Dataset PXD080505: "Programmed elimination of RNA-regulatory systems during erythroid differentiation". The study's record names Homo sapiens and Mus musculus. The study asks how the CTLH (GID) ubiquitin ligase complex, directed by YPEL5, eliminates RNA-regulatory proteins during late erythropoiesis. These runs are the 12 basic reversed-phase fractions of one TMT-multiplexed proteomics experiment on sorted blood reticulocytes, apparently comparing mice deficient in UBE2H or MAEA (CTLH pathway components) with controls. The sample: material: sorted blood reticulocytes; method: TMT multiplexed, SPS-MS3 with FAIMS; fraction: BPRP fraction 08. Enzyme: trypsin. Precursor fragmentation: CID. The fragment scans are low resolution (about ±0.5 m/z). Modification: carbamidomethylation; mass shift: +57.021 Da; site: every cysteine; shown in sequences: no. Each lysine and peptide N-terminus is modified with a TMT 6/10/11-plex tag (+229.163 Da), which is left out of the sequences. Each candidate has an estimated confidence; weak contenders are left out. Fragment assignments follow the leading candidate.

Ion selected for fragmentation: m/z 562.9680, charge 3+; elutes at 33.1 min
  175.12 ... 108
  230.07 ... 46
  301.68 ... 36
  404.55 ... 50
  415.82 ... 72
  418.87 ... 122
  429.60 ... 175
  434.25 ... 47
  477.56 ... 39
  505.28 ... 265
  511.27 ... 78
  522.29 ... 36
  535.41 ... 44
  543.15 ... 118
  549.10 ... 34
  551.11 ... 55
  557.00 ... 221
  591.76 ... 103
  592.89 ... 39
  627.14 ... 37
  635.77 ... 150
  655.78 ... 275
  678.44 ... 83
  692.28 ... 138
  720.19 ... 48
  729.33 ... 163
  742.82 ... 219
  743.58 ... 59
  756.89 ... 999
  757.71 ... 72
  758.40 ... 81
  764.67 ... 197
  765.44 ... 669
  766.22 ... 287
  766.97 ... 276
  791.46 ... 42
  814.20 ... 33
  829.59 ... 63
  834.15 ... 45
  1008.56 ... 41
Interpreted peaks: none made
Proposed peptide: no peptide assigned